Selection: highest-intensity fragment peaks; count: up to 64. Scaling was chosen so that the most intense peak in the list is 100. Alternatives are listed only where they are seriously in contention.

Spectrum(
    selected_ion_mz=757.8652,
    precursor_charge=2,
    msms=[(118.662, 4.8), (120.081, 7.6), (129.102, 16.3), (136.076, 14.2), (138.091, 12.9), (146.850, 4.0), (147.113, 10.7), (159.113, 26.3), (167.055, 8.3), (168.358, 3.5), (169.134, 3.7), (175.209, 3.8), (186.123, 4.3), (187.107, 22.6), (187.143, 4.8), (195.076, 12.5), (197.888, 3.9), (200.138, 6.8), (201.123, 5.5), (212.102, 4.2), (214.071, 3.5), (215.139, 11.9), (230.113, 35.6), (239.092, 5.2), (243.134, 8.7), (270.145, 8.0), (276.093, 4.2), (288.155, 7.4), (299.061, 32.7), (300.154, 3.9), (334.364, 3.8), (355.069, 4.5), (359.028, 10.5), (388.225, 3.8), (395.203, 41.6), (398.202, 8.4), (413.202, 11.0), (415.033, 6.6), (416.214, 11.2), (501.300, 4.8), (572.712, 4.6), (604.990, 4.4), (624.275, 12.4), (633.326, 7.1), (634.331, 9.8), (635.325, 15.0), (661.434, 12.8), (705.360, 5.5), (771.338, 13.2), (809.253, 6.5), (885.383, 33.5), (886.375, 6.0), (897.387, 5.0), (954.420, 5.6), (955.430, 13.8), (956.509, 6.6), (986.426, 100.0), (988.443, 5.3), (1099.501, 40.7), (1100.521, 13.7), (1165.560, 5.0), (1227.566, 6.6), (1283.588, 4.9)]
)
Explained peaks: -
Candidate: not identified
Measured neutral mass: 1513.716 Da

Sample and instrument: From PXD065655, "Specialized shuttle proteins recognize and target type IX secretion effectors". Source organism: Flavobacterium johnsoniae. The study asks which PorP/SprF-like shuttle proteins recognize Type B C-terminal domains (CTDs) of type IX secretion substrates in Flavobacterium johnsoniae. Strains producing sfGFP fused to various CTDs, or periplasmic sfGFP as a control, were cross-linked and anti-GFP pull-downs were analysed by label-free quantitative proteomics, with three biological replicates each injected three times. Sample details: strain: CJ1827 (streptomycin-resistant derivative of ATCC 17061); material: cell lysate; medium: Casitone Yeast Extract (CYE); extract: anti-GFP co-immunoprecipitation after DSSO cross-linking. Protein digestion was performed with trypsin. For these measurements the instrument was Q Exactive Plus. Multiply charged fragments may be listed at their singly charged m/z, since the data were charge-deconvoluted.